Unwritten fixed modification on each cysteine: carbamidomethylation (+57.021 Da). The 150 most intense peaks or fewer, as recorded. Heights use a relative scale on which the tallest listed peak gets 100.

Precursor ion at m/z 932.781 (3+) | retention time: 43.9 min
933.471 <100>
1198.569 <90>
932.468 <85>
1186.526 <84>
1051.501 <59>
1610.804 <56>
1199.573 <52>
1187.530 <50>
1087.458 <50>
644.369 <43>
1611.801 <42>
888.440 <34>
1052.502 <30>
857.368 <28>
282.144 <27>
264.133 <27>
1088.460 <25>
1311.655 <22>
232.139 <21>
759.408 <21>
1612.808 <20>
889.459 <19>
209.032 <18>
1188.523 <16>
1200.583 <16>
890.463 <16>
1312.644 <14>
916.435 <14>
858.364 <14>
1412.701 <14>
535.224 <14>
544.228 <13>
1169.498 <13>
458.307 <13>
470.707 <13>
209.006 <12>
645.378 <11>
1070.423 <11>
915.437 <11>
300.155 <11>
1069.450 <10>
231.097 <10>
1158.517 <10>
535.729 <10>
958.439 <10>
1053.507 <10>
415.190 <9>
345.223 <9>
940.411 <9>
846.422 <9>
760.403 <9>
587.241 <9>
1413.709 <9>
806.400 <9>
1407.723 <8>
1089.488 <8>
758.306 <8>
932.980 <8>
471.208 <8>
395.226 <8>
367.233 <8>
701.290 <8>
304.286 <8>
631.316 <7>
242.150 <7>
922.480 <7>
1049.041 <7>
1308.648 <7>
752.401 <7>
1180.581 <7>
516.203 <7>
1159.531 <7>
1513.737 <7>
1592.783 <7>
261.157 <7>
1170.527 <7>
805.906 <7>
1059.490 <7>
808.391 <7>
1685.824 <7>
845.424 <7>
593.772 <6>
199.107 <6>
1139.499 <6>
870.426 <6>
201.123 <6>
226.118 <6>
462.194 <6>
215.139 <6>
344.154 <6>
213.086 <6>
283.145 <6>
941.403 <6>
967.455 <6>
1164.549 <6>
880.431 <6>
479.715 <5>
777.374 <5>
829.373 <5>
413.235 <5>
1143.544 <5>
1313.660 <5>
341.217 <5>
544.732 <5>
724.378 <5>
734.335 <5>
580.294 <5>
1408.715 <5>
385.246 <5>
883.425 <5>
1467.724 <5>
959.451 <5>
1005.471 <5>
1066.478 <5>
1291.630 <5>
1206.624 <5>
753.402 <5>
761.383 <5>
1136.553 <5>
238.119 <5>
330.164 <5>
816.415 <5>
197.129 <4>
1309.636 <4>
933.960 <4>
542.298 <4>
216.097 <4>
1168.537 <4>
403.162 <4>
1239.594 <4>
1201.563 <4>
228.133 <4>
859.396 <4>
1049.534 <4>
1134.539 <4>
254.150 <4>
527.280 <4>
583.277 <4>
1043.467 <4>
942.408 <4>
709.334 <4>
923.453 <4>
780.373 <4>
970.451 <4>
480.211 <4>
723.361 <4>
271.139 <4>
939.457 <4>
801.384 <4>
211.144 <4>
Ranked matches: {"CFAHANGVTEVPTTIFYEDGELLGR": 0.99}
PTMs: only the fixed ones; Monoisotopic mass: 2795.3225 Da; Explained intensity: 61%; Bonds covered: 19 of 24; Species: Toxoplasma gondii; Precursor neutral mass: 2795.321 Da; Residues the ladder does not order: C1-H4, G20-E21, G24-R25
Peaks accounted for: internal-VP at 197.129, internal-PT at 199.107, internal-VT at 201.123, internal-TE-H2O at 213.086, internal-TI at 215.139, internal-TE at 231.097, y2 at 232.139, internal-IF at 261.157, internal-NGV at 271.139, internal-PTT-H2O at 282.144, internal-PTT-H2O isotope at 283.145, internal-PTT at 300.155, internal-VTE at 330.164, y3 at 345.223, internal-PTTI at 413.235, y4 at 458.307, b9-H2O++ at 470.707, b9-H2O++ isotope at 471.208, b9++ at 479.715, b4 at 516.203, b10-H2O++ at 535.224, b10-H2O++ isotope at 535.729, b10++ at 544.228, b10++ isotope at 544.732, b5 at 587.241, b11++ at 593.772, y6 at 644.369, y6 isotope at 645.378, b6 at 701.290, b14-H2O++ at 734.335, b7 at 758.306, y7 at 759.408, y14++ at 805.906, a8 at 829.373, y15-H2O++ at 846.422, b8 at 857.368, b8 isotope at 858.364, y8-H2O at 870.426, y8 at 888.440, b9-H2O at 940.411, b9-NH3 at 941.403, b9-NH3 isotope at 942.408, y9 at 1051.501, y9 isotope at 1052.502, y9 2nd isotope at 1053.507, b10-H2O at 1069.450, b10-NH3 at 1070.423, b10 at 1087.458, b10 isotope at 1088.460, b11-NH3 at 1169.498, b11 at 1186.526, b11 isotope at 1187.530, b11 2nd isotope at 1188.523, y10 at 1198.569, y10 isotope at 1199.573, y10 2nd isotope at 1200.583, y24-H2O++ at 1309.636, y11 at 1311.655, y12 at 1412.701, y12 isotope at 1413.709, y13 at 1513.737, y14-H2O at 1592.783, y14 at 1610.804, y14 isotope at 1611.801, y14 2nd isotope at 1612.808

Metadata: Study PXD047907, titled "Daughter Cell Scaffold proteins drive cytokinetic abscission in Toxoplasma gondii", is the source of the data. Sampled organism(s): Toxoplasma gondii GT1. Conditions of this sample: material: tachyzoites. Protease for the digest: trypsin. Mass spectrometer: Q Exactive.